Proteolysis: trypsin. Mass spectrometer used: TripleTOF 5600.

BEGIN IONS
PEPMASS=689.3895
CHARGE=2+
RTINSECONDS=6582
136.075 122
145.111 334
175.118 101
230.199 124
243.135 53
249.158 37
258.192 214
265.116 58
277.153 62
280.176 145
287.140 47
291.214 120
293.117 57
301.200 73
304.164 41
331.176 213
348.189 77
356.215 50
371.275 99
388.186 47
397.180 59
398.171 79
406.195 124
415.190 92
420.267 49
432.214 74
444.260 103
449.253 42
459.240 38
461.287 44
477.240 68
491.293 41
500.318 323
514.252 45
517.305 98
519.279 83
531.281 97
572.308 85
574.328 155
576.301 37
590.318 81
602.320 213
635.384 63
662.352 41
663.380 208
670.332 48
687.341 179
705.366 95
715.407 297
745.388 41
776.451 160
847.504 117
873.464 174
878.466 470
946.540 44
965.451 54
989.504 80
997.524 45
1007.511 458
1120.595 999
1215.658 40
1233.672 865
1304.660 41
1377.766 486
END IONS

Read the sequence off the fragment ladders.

With a charge of 2+, the precursor at m/z 689.3895 amounts to 1376.764 Da as a neutral molecule.

Reading the y ions from the C-terminus, with water plus a proton (19.018) as the start:
y1 175.118: +156.100 = R
y2 304.164: +129.046 = E
y3 432.214: +128.050 = Q
y4 531.281: +99.067 = V
y5 602.320: +71.039 = A
y6 715.407: +113.087 = L/I
y7 878.466: +163.059 = Y
y8 1007.511: +129.045 = E
y9 1120.595: +113.084 = L/I
Taking the last y ion from MH+ leaves 257.18 = L/I with the terminal +144.10

In the b series, reading runs from the N-terminus and begins at a proton (1.007):
b1 258.192: +257.185 = L/I with the terminal +144.10
b2 371.275: +113.083 = L/I
b3 500.318: +129.043 = E
b4 663.380: +163.062 = Y
b6 847.504: +184.124 = a gap that may be A + L/I (this step gives no order)

[iTRAQ4plex]-ILEYLAVQER is the matched peptide, and its calculated mass is 1376.779 Da. The ladders do not distinguish L from I.

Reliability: 99%
Ion assignments: y9 = 1120.595, y7 = 878.466, y8 = 1007.511, tag ion = 145.111, b3 = 500.318, y6 = 715.407, b1 = 258.192, y5 = 602.320, b4 = 663.380, a1 = 230.199, int(LEY) = 406.195, immonium Y = 136.075, b6 = 847.504, y1 = 175.118, b2 = 371.275, y4 = 531.281, y3-NH3 = 415.190, int(LEYL) = 519.279, y8-H2O = 989.504, int(YLA) = 348.189, y3 = 432.214, a4 = 635.384, int(YL) = 277.153, int(LE) = 243.135, int(LEY-H2O) = 388.186, y2 = 304.164, int(YL-CO) = 249.158